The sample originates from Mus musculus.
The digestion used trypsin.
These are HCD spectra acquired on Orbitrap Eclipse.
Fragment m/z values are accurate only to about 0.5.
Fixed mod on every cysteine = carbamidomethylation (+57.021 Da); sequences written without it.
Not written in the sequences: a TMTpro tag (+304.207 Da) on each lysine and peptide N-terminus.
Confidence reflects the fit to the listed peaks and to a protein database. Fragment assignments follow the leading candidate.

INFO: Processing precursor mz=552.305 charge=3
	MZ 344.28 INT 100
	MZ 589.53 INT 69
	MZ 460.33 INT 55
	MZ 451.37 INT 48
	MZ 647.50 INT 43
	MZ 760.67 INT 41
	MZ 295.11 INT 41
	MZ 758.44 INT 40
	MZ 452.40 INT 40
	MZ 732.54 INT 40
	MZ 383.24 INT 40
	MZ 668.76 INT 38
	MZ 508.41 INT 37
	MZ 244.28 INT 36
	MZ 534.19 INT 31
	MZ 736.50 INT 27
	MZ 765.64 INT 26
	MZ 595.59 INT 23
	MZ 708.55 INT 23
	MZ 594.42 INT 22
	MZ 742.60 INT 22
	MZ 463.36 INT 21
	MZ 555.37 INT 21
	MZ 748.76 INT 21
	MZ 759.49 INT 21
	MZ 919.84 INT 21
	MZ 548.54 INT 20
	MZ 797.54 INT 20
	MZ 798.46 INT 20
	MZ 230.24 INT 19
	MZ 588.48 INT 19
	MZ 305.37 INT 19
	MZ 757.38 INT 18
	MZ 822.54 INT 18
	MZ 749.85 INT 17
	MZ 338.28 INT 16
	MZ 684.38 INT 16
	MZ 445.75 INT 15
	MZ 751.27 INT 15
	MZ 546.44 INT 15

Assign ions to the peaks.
{"y1 +K": 451.37, "y2 +G": 508.41, "y3 +C": 668.76, "y4 +P": 765.64, "y4++": 383.24, "y5 +G": 822.54, "y6++ +P": 460.33, "y7++ +F": 534.19, "b2 +FH": 589.53, "b3 +F": 736.50, "b5++ +PG": 445.75, "a3": 708.55, "precursor-H2O+++": 546.44}

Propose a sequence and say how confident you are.
FHFPGPCGK
Confidence: very high